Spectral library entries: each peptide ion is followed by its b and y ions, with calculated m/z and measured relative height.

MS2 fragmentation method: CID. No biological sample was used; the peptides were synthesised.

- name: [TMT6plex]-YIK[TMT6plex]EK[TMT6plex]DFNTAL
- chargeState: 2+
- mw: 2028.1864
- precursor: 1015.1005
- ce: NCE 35
peak(732.955, 100.0) b6++
peak(863.576, 29.0) b3+
peak(949.553, 25.0) b10++
peak(914.035, 19.0) b9++
peak(992.618, 11.0) b4+
peak(675.442, 6.0) b5++
peak(806.489, 5.0) b7++
peak(1037.583, 5.0) y7+
peak(818.987, 4.0) y10++
peak(1523.883, 4.0) y9+
peak(1166.625, 3.0) y8+
peak(393.234, 2.0) b1+
peak(506.318, 2.0) b2+
peak(762.445, 2.0) y9++
peak(1464.903, 2.0) b6+
peak(1636.967, 1.0) y10+

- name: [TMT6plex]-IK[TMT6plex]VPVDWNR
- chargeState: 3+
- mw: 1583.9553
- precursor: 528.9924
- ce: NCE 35
peak(555.868, 100.0) b6++
peak(475.241, 64.0) y3+
peak(400.294, 29.0) b3++
peak(786.389, 21.0) y6+
peak(350.760, 19.0) b2++
peak(705.929, 12.0) b8++
peak(621.861, 10.0) y8++
peak(498.355, 8.0) b5++
peak(648.908, 7.0) b7++
peak(175.119, 4.0) y1+
peak(343.254, 4.0) b1+
peak(590.268, 3.0) y4+
peak(689.337, 2.0) y5+
peak(700.512, 2.0) b2+
peak(799.581, 2.0) b3+
peak(885.458, 2.0) y7+

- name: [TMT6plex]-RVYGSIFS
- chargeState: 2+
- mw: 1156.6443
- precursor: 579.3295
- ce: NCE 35
peak(526.808, 100.0) b7++
peak(453.234, 45.0) y4+
peak(905.541, 37.0) b6+
peak(396.732, 20.0) b5++
peak(253.118, 10.0) y2+
peak(792.457, 9.0) b5+
peak(386.271, 4.0) b1+
peak(353.216, 3.0) b4++
peak(485.340, 2.0) b2+
peak(648.403, 2.0) b3+
peak(705.424, 2.0) b4+
peak(1052.609, 2.0) b7+

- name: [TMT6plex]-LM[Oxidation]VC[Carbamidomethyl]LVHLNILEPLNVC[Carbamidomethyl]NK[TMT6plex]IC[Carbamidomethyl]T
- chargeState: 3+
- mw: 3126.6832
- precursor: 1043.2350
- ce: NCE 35
peak(840.973, 100.0) b12++
peak(719.909, 64.0) b10++
peak(1447.760, 59.0) y10+
peak(663.367, 57.0) b9++
peak(961.541, 51.0) b6+
peak(776.451, 49.0) b11++
peak(1015.552, 27.0) y15++
peak(549.804, 24.0) b7++
peak(1024.512, 17.0) y6+
peak(946.041, 16.0) b14++
peak(606.346, 15.0) b8++
peak(724.384, 15.0) y10++
peak(1237.623, 14.0) y8+
peak(864.481, 12.0) y5+
peak(1003.062, 12.0) b15++
peak(889.499, 11.0) b13++
peak(1576.802, 11.0) y11+
peak(862.473, 10.0) b5+
peak(1123.580, 9.0) y7+
peak(1689.886, 9.0) y12+
peak(343.254, 8.0) b1+
peak(1211.684, 8.0) b8+
peak(749.389, 7.0) b4+
peak(959.010, 7.0) y14++
peak(1098.600, 7.0) b7+
peak(750.438, 6.0) y4+
peak(901.989, 6.0) y13++
peak(1132.612, 6.0) b17++
peak(1680.938, 6.0) b12+
peak(845.447, 5.0) y12++
peak(1052.597, 5.0) b16++
peak(1350.707, 5.0) y9+
peak(1133.616, 4.0) y17++
peak(1190.158, 4.0) y18++
peak(490.290, 3.0) b2+
peak(589.358, 3.0) b3+
peak(675.857, 3.0) y9++
peak(788.905, 3.0) y11++
peak(1084.082, 3.0) y16++
peak(1325.727, 3.0) b9+
peak(1368.262, 3.0) b19++
peak(1438.811, 3.0) b10+
peak(375.723, 2.0) y4++
peak(512.759, 2.0) y6++
peak(619.315, 2.0) y8++
peak(1551.895, 2.0) b11+
peak(1917.014, 2.0) y14+
peak(432.744, 1.0) y5++
peak(1319.708, 1.0) y20++
peak(1424.804, 1.0) b20++
peak(1802.971, 1.0) y13+